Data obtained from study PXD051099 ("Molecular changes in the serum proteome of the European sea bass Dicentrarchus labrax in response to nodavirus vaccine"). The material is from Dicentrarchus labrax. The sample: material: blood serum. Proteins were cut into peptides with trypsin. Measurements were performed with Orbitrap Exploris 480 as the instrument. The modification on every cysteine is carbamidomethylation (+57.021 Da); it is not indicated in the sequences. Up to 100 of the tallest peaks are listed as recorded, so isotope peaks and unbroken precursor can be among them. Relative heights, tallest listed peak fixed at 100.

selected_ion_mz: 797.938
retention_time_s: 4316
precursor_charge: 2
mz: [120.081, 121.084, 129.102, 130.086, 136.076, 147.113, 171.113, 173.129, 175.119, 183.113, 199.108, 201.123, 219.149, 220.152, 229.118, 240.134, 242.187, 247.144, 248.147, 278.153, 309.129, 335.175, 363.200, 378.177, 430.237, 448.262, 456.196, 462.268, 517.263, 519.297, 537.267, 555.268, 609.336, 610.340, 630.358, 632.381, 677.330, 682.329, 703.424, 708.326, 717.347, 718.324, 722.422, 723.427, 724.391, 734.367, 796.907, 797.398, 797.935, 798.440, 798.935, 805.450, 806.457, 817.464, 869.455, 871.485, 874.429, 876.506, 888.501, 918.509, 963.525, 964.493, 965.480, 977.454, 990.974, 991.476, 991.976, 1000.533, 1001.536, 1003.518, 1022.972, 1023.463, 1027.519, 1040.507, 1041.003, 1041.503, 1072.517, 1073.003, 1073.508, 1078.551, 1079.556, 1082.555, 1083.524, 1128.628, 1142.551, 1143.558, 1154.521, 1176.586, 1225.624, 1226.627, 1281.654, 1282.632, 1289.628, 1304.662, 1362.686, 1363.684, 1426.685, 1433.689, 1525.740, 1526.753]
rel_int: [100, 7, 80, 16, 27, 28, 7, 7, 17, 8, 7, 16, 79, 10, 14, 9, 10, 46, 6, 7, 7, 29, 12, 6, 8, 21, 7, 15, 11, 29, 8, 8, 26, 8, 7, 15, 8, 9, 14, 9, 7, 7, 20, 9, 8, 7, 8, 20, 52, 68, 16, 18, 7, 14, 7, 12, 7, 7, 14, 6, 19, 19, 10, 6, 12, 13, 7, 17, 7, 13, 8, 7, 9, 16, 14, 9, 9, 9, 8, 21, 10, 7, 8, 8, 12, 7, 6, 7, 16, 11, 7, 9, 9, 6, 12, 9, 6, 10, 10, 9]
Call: (pyro)-QLLEKELQLSGPEK - 90%
PTMs: cyclisation to pyroglutamate on the N-terminus
Molecular formula: C71H119N17O24
Bond coverage: 6 of 13
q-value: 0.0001
Species: Dicentrarchus labrax
Neutral mass: 1593.861 Da
Residues whose order the peaks leave open: Q1-E4, L7-L9, G11-E13
Assignments:
ion	m/z
y1	147.11
y4	430.24
y5	517.26
y8	871.49
y9	1000.53
y10	1128.63
b6	724.39
y1-H2O	129.10
y1-NH3	130.09
parent++	797.94
parent++ 13C	798.44
parent++ 13C2	798.94
y9 13C	1001.54
Likely also present: VFVGNHFYHFDSAM(ox)LFVTSR (3+, m/z 797.38): y1 175.12, b2 247.14, y3 363.20, y4 462.27, y5 609.34, y6 722.42, y7 869.46, y10 1142.55, y11 1289.63, y12 1426.69